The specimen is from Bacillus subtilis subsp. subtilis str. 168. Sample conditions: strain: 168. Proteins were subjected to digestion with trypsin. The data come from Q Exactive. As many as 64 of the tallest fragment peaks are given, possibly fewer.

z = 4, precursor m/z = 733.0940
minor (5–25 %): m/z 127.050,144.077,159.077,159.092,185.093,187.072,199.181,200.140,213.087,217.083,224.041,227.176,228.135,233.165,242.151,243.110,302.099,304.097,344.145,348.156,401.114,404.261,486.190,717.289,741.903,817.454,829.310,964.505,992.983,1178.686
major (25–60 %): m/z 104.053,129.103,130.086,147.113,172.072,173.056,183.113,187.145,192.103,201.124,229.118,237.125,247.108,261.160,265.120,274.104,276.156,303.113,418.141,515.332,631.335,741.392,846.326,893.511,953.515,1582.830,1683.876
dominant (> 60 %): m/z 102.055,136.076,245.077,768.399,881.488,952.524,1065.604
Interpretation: NGMDLADEVGDETTGDMLLAIHQNIEK [very high, 99%]
Elemental formula: C121H197N33O47S2
Calculated mass: 2928.3481 Da
Error: -0.4 ppm
Share of listed intensity explained: 68%
Backbone bonds with an ion: 17 of 26
Observed mass: 2928.347 Da
Order not fixed by the main ion series: N1-G2, L5-D7, G10-E12, G15-M17, Q23-I25
Peak annotations:
m/z 768.399: y6
m/z 952.524: y8
m/z 1065.604: y9
m/z 245.077: DE internal
m/z 881.488: y7
m/z 102.055: imm(E)
m/z 1582.830: y14
m/z 1683.876: y15
m/z 172.072: b2
m/z 846.326: b8
m/z 147.113: y1
m/z 104.053: imm(M)
m/z 418.141: b4
m/z 173.056: GD internal
m/z 201.124: DL-28 internal
m/z 274.104: TGD internal
m/z 130.086: y1-17
m/z 276.156: y2
m/z 631.335: y5
m/z 303.113: b3
m/z 741.392: y13^2
m/z 229.118: DL internal
m/z 129.103: y1-18
m/z 992.983: y18^2
m/z 829.310: b8-17
m/z 1178.686: y10
m/z 304.097: GMD internal
m/z 159.077: TG internal
m/z 200.140: NI-28 internal
m/z 717.289: b7
m/z 228.135: NI internal
m/z 243.110: QN internal
m/z 187.072: AD internal
m/z 217.083: DE-28 internal
m/z 344.145: DEV internal
m/z 227.176: LL internal
m/z 302.099: GDE internal
m/z 199.181: LL-28 internal
m/z 401.114: b4-17
m/z 144.077: a2